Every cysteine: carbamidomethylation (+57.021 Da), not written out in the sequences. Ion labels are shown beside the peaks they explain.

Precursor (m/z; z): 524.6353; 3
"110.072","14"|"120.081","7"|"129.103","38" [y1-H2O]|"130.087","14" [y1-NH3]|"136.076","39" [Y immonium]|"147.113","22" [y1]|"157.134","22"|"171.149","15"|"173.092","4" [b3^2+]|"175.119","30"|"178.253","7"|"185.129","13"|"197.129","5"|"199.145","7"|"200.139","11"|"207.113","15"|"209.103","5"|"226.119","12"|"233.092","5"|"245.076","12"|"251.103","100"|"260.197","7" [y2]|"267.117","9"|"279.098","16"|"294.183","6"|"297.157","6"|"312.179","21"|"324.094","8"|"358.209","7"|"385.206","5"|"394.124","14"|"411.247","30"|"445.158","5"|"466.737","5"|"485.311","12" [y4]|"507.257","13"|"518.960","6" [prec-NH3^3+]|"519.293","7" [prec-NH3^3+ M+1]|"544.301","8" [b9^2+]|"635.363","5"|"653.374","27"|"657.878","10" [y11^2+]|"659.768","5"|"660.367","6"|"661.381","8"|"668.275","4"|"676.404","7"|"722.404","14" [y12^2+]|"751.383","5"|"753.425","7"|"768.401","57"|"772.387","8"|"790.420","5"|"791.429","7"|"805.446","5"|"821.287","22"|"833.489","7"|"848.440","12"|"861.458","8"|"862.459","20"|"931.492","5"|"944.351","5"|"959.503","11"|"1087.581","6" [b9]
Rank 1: KESNRPVYIPQIK, very strong
PTMs: none
Molecular formula: C71H118N20O20
Monoisotopic mass: 1570.8831 Da
Share of listed intensity explained: 22%
Backbone bonds with an ion: 6 of 12
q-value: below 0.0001
Precursor neutral mass: 1570.884 Da
Order not fixed by the main ion series: N4-I9, P10-Q11
Further peaks fit a co-eluting peptide: DYDEIVHR, charge 2, m/z 523.75; its peaks: 175.119: y1, 279.098: b2, 312.179: y2, 394.124: b3, 411.247: y3, 653.374: y5, 768.401: y6

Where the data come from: This sample is of Moorella thermoacetica ATCC 39073 origin. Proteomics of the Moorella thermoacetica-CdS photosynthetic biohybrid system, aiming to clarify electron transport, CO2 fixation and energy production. Conditions of this sample: strain: ATCC 39073. For digestion, trypsin was used. For these measurements the instrument was Orbitrap Fusion Lumos and fragmentation was done by HCD.